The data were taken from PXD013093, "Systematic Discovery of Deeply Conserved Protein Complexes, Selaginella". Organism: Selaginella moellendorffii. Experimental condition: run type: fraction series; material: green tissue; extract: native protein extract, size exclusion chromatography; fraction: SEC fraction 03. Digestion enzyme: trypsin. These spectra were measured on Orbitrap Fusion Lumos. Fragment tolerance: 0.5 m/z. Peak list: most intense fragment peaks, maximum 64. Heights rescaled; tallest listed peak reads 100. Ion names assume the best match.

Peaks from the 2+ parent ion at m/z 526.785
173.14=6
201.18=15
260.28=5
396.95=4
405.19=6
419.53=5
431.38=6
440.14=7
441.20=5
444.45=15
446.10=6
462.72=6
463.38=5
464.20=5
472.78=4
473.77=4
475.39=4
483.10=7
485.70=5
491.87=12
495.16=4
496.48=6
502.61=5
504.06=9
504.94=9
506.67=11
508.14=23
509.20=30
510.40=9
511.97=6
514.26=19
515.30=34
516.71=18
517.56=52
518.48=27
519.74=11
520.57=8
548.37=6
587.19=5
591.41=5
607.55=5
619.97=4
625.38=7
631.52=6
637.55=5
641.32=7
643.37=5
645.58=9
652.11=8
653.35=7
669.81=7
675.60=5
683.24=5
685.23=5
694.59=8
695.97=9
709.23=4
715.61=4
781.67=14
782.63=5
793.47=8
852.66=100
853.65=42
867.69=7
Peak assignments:
260.28,y2 +IK
694.59,y6
781.67,y7 +S
852.66,y8 +A
201.18,b2 +TV
506.67,b5 +ASF
607.55,b6 +T
793.47,b8 +GE
517.56,p-H2O^2
782.63,y7 iso1
853.65,y8 iso1
Likeliest peptide: TVASFTGEIK, very strong, 98%
Modified residues: none; Chemical formula: C47H77N11O16; Explained intensity: 37%; Bond coverage: 6 of 9; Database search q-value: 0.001; Neutral mass: 1051.555 Da